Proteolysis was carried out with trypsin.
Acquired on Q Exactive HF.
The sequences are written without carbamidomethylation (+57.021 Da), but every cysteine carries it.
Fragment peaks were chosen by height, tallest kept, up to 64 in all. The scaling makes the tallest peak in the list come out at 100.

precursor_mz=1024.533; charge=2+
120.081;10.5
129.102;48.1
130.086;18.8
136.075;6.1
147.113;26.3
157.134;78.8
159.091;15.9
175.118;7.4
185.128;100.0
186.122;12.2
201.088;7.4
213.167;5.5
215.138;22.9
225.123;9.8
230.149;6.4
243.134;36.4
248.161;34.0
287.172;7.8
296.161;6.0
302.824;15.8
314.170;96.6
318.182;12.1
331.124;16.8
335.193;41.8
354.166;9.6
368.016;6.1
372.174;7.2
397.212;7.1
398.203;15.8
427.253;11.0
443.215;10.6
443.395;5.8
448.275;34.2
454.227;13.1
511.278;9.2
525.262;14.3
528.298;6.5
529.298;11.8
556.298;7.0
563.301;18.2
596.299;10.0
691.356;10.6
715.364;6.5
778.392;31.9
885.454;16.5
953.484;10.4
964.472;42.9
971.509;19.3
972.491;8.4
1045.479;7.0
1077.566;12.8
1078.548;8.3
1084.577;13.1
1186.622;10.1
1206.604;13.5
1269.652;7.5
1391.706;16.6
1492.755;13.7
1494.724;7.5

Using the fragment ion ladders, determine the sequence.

The precursor ion at m/z 1024.533 carries charge 2+, so its neutral mass is 2047.051 Da.

Take water plus a proton (19.018) as the start and read the y series from the C-terminus:
y1 147.113: +128.095 = K
y2 248.161: +101.048 = T
y3 335.193: +87.032 = S
y4 448.275: +113.082 = L/I
y5 563.301: +115.026 = D
y6 691.356: +128.055 = Q
y7 778.392: +87.036 = S
y8 964.472: +186.080 = W
y9 1077.566: +113.094 = L/I
y10 1206.604: +129.038 = E
y12 1391.706: +185.102 = perhaps G + K (order unknown)
y13 1492.755: +101.049 = T
Gap from the last y ion to MH+: 555.30 = a stretch that the mass alone does not identify

b ions, from the N-terminus, starting at a proton (1.007):
b2 185.128: +184.121 = perhaps A + L/I (order unknown)
b3 314.170: +129.042 = E
b4 427.253: +113.083 = L/I
b5 556.298: +129.045 = E
b? 971.509: +415.211 = a stretch that the mass alone does not identify
b? 1084.577: +113.068 = L/I

The steps fix <gap 184.121>ELET<gap 185.102>ELWSQDLSTK, where a mass stands for residues that they leave open. I and L are not distinguished.

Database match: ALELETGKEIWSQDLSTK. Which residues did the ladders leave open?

Gap 184.121 -> AL (184.121)
Gap 185.102 -> GK (185.116)
Peptide mass: 2047.047 Da (calculated).

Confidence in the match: very strong, 99%
Identified fragments: 147.113 = y(1), 248.161 = y(2), 335.193 = y(3), 448.275 = y(4), 563.301 = y(5), 691.356 = y(6), 778.392 = y(7), 964.472 = y(8), 1077.566 = y(9), 1206.604 = y(10), 1391.706 = y(12), 1492.755 = y(13), 185.128 = b(2), 314.170 = b(3), 427.253 = b(4), 556.298 = b(5), 971.509 = b(9), 1084.577 = b(10), 129.102 = y(1)-H2O, 130.086 = y(1)-NH3, 230.149 = y(2)-H2O, 296.161 = b(3)-H2O, 953.484 = b(9)-H2O, 157.134 = a(2), 528.298 = a(5), 186.122 = internal GK, 215.138 = internal LE-CO, 225.123 = internal LE-H2O, 243.134 = internal LE, 287.172 = internal TGK, 331.124 = internal SQD, 354.166 = internal ELE-H2O, 372.174 = internal ELE, 159.091 = imm W